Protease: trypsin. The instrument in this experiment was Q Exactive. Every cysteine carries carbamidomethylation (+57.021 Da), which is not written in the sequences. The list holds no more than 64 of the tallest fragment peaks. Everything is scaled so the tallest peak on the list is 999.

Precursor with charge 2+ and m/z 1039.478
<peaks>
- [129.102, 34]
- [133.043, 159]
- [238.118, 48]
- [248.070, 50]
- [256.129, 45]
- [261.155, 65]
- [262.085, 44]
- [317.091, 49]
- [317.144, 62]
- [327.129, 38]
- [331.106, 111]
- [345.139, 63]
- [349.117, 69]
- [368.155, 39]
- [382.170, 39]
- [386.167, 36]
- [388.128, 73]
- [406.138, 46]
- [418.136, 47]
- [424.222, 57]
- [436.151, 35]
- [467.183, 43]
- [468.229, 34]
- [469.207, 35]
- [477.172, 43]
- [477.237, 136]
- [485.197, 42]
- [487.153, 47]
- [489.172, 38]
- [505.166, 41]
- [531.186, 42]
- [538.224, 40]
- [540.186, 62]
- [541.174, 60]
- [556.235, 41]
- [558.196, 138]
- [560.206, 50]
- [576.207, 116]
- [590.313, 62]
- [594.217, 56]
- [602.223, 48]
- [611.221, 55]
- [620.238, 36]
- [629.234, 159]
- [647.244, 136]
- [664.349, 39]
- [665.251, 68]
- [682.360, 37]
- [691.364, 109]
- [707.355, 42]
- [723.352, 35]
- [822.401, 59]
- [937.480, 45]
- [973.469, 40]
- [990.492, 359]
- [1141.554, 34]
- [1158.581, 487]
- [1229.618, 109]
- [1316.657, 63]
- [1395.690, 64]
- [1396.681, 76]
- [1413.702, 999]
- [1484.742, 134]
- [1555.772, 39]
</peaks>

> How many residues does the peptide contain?
Length: 21 residues.

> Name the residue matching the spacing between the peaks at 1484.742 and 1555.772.
The difference is 71.030, which corresponds to alanine (A), residue mass 71.037.

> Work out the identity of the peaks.
261.155 -> y2 | 590.313 -> y5 | 691.364 -> y6 | 822.401 -> y7 | 990.492 -> y9 | 1158.581 -> y11 | 1229.618 -> y12 | 1316.657 -> y13 | 1413.702 -> y14 | 707.355 -> y14^2 | 1484.742 -> y15 | 1555.772 -> y16 | 349.117 -> b3 | 436.151 -> b4 | 594.217 -> b6 | 665.251 -> b7 | 129.102 -> y1-H2O | 973.469 -> y9-NH3 | 1141.554 -> y11-NH3 | 1395.690 -> y14-H2O | 1396.681 -> y14-NH3 | 331.106 -> b3-H2O | 418.136 -> b4-H2O | 505.166 -> b5-H2O | 576.207 -> b6-H2O | 647.244 -> b7-H2O | 238.118 -> internal APS-H2O | 248.070 -> internal CS | 256.129 -> internal APS | 262.085 -> internal TC | 317.144 -> internal SSAA | 406.138 -> internal CSSA | 468.229 -> internal PAPAM | 133.043 -> imm C(cam)

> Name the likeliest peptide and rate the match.
STCSSAAPSAPAPAMTISENK (near certain, 99%)

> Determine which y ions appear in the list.
y2, y5, y6, y7, y9, y11, y12, y13, y14, y15 and y16.

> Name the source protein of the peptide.
Cytospin-A (Specc1l, Q2KN98), residues 77 to 97.

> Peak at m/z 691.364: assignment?
The ion y6 gives the peak at m/z 691.364; it corresponds to the last 6 residues (TISENK), charge 1+.

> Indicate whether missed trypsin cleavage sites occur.
There are none.